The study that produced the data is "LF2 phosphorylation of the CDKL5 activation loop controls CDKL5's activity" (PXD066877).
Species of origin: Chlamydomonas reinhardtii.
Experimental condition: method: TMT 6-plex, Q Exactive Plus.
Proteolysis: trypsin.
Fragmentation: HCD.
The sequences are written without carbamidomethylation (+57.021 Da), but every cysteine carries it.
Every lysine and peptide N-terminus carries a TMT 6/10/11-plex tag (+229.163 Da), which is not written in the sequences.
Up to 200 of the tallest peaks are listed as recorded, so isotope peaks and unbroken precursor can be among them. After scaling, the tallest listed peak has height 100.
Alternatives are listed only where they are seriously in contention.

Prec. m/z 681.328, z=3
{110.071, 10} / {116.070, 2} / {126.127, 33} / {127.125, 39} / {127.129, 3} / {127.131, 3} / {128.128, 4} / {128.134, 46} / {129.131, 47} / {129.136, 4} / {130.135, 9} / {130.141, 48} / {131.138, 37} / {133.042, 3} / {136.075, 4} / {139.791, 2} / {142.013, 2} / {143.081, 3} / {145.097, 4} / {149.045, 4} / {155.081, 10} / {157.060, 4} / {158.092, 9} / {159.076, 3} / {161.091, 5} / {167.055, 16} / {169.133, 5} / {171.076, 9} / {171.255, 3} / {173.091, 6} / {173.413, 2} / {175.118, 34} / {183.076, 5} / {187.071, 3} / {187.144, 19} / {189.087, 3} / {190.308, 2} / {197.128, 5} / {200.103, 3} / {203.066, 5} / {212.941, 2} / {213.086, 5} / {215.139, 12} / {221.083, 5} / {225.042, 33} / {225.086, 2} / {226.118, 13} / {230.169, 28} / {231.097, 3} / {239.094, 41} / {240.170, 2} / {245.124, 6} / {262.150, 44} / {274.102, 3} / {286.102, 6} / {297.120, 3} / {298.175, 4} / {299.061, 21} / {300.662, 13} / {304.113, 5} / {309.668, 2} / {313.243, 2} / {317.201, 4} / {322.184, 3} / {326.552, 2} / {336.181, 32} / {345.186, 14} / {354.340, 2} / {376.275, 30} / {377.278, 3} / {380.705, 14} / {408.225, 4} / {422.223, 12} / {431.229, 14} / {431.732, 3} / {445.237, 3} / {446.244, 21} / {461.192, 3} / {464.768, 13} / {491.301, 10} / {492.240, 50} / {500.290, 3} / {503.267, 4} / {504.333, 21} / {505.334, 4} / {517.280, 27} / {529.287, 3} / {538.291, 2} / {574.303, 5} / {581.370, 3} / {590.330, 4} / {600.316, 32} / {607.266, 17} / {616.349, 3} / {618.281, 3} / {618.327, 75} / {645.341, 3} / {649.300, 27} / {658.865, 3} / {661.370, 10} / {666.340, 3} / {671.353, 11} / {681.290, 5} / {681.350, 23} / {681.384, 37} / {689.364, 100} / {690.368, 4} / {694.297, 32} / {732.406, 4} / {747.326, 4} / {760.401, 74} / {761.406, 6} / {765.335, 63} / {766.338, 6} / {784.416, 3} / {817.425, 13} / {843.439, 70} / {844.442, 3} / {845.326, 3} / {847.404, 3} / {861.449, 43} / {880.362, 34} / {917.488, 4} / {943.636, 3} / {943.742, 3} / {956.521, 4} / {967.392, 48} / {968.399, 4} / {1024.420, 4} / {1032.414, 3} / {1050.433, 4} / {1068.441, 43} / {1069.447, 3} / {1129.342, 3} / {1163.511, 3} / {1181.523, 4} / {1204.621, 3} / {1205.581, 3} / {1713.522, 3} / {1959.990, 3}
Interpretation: SEATAATLTSDASDTESR, probability 99%
Mods: only the fixed ones | Intensity explained: 69% | Bond coverage: 16 of 17 | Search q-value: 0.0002 | Protein: VIT domain-containing protein (CHLRE_06g297800v5, A0A2K3DQQ3) | Protein positions: 2327-2344 | Order not shown by the fragments: T15-E16
Peak labels:
m/z 175.118: y1+
m/z 262.150: y2+
m/z 492.240: y4+
m/z 607.266: y5+
m/z 694.297: y6+
m/z 765.335: y7+
m/z 880.362: y8+
m/z 967.392: y9+
m/z 1068.441: y10+
m/z 1181.523: y11+
m/z 317.201: b1+
m/z 446.244: b2+
m/z 517.280: b3+
m/z 618.327: b4+
m/z 689.364: b5+
m/z 760.401: b6+
m/z 861.449: b7+
m/z 158.092: y1-NH3+
m/z 245.124: y2-NH3+
m/z 747.326: y7-H2O+
m/z 1050.433: y10-H2O+
m/z 1163.511: y11-H2O+
m/z 600.316: b4-H2O+
m/z 671.353: b5-H2O+
m/z 843.439: b7-H2O+
m/z 956.521: b8-H2O+
m/z 590.330: a4+
m/z 661.370: a5+
m/z 732.406: a6+
m/z 143.081: internal AA
m/z 145.097: internal AT-CO
m/z 155.081: internal AT-H2O
m/z 159.076: internal AS
m/z 161.091: internal TS-CO
m/z 171.076: internal TS-H2O
m/z 173.091: internal AT
m/z 187.071: internal DA
m/z 187.144: internal TL-CO
m/z 189.087: internal TS
m/z 197.128: internal TL-H2O
m/z 203.066: internal SD
m/z 213.086: internal TE-H2O
m/z 215.139: internal TL
m/z 231.097: internal TE
m/z 274.102: internal SDA
m/z 286.102: internal TSD-H2O
m/z 304.113: internal TSD
m/z 230.169: intact tag
m/z 126.127: tag reporter
m/z 127.125: tag reporter
m/z 127.129: tag reporter
m/z 127.131: tag reporter
m/z 128.128: tag reporter
m/z 128.134: tag reporter
m/z 129.131: tag reporter
m/z 129.136: tag reporter
m/z 130.135: tag reporter
m/z 130.141: tag reporter
m/z 131.138: tag reporter
m/z 690.368: b5+ isotope
m/z 761.406: b6+ isotope
m/z 766.338: y7+ isotope
m/z 844.442: b7-H2O+ isotope
m/z 968.399: y9+ isotope
m/z 1069.447: y10+ isotope